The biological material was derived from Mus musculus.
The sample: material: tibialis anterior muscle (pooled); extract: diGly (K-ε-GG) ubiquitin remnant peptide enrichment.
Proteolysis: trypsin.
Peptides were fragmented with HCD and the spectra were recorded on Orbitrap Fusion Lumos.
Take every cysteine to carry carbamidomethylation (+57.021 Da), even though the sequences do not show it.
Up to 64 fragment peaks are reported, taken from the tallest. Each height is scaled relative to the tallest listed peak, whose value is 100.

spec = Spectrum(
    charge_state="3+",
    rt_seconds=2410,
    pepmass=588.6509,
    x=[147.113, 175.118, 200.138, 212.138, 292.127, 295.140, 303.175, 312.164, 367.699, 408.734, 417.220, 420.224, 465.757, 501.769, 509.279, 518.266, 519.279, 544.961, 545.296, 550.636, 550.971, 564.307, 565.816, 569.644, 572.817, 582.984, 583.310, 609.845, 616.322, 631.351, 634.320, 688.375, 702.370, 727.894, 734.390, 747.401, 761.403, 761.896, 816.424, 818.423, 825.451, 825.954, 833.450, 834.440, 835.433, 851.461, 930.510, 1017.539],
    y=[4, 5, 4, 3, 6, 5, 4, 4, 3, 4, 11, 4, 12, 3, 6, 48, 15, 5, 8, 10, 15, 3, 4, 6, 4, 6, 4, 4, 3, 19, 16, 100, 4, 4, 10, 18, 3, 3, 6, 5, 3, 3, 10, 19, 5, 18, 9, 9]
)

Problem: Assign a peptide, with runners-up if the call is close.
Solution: KYQVDLSK[+114.0429]GLTNQR
Posterior probability: 0.99

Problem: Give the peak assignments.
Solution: 175.118 y1, 303.175 y2, 417.220 y3, 518.266 y4, 631.351 y5, 688.375 y6, 930.510 y7, 465.757 y7++, 1017.539 y8, 509.279 y8++, 565.816 y9++, 818.423 y13++, 420.224 b3, 634.320 b5, 747.401 b6, 834.440 b7, 727.894 y12-H2O++, 816.424 b7-H2O, 582.984 parent-NH3+++, 292.127 internal YQ

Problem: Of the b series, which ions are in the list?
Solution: b3, b5, b6 and b7.

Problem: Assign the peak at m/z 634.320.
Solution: Ion: b5. m/z: 634.320. Corresponds to the first 5 residues (KYQVD), charge 1+.

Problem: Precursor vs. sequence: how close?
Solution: Expected m/z 588.6515; deviation -1.0 ppm.

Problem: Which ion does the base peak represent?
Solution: The ion observed at m/z 688.375 is y6. It represents the last 6 residues (GLTNQR), charge 1+.